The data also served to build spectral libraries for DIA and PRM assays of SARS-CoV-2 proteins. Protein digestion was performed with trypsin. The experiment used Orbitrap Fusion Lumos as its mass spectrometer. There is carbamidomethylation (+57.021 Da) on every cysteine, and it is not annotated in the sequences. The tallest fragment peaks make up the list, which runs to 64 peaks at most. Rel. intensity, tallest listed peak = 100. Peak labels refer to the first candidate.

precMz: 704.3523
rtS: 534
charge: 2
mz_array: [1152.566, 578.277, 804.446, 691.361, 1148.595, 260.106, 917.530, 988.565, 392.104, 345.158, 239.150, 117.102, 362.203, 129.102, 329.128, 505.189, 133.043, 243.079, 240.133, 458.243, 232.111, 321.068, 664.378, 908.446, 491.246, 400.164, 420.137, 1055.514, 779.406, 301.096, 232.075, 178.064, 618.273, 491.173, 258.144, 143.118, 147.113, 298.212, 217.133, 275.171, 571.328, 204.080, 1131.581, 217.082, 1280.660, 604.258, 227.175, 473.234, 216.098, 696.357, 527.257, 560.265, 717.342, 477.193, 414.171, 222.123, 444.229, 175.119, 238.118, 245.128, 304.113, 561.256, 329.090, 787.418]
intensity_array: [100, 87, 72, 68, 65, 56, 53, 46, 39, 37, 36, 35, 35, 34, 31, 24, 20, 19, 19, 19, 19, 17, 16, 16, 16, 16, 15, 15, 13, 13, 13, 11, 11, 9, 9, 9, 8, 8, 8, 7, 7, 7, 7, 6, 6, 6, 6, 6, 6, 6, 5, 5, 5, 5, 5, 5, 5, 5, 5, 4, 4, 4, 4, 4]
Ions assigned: y1 at 147.113, y2 at 275.171, y3 at 362.203, y4 at 491.246, y5 at 578.277, y6 at 691.361, y7 at 804.446, y8 at 917.530, y9 at 988.565, y10 at 1148.595, b2 at 260.106, b3 at 420.137, b4 at 491.173, b5 at 604.258, b6 at 717.342, y1-H2O at 129.102, y2-NH3 at 258.144, y4-H2O at 473.234, y5-H2O at 560.265, y5-NH3 at 561.256, y7-NH3 at 787.418, a2 at 232.111, internal CA-CO at 204.080, internal SQ at 216.098, internal SE at 217.082, internal LL at 227.175, internal CA at 232.075, internal ALL at 298.212, internal SES at 304.113, internal CC at 321.068, internal CAL at 345.158, internal CCA at 392.104, internal CALL at 458.243, internal CCAL at 505.189, immonium C(cam) at 133.043
Assignment: VCCALLISESQK
Match confidence: 0.99
Intensity explained: 66%
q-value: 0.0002
Precursor neutral mass: 1406.690 Da